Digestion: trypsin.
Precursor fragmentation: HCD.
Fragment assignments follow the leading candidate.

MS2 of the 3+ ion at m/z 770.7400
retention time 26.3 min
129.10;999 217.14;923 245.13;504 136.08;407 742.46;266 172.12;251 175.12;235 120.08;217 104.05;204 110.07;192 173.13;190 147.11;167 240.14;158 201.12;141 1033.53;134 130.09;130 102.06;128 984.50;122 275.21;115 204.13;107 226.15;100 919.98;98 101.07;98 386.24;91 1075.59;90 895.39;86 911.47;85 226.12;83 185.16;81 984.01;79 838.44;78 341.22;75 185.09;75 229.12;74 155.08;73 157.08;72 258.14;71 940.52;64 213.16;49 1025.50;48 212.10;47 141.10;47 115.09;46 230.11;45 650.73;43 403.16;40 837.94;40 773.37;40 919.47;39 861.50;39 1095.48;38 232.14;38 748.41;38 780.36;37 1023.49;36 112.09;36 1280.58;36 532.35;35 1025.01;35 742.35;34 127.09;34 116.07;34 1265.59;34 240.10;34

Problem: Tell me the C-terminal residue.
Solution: Lysine, symbol K.

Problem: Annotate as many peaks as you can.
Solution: {"129.10": "y1-H2O", "217.14": "a2", "245.13": "b2", "136.08": "imm. Y", "104.05": "imm. M", "147.11": "y1", "1033.53": "y17++", "130.09": "y1-NH3", "102.06": "imm. E", "275.21": "y2", "101.07": "imm. Q", "386.24": "y3-H2O", "1075.59": "y9", "984.01": "y16++", "838.44": "y14++ isotope", "837.94": "y14++", "773.37": "b13-NH3++", "919.47": "y15++", "861.50": "y7", "748.41": "y6", "532.35": "y4", "1025.01": "y17-NH3++"}

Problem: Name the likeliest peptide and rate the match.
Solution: MLVEYTQNQKDVLSEKEKK
ID confidence: 0.99